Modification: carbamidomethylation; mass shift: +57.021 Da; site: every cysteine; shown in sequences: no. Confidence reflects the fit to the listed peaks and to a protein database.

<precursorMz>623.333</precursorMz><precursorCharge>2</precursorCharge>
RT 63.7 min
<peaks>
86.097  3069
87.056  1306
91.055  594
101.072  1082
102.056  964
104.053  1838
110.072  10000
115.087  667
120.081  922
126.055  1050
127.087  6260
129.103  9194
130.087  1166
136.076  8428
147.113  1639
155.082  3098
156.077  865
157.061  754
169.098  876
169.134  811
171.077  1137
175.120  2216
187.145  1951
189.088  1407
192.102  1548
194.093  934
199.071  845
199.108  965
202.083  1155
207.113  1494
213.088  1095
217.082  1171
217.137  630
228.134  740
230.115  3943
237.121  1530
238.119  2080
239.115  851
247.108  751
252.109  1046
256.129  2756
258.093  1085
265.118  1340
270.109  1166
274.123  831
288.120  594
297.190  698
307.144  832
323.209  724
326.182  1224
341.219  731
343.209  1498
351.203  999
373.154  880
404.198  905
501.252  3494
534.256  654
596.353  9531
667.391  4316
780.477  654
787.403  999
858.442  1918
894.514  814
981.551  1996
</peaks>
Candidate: YTSNLAPGVPAR - 99%
Mods: none | Elemental formula: C55H88N16O17 | Calculated mass: 1244.6513 Da | Share of listed intensity explained: 32% | Cleavages seen: 7 of 11 | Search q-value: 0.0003 | Precursor neutral mass: 1244.651 Da | Residues the ladder does not order: Y1-T2, P7-V9, P10-A11
Fragment matches:
L/I immonium: 86.10
N immonium: 87.06
Y immonium: 136.08
y_1+: 175.12
a_2+: 237.12
b_2-H2O+: 247.11
b_2+: 265.12
y_3-NH3+: 326.18
y_3+: 343.21
internal-PGVP: 351.20
y_6+: 596.35
y_7+: 667.39
y_8+: 780.48
y_9+: 894.51
y_10+: 981.55

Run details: Cleavage enzyme: trypsin. These are HCD spectra acquired on Q Exactive HF.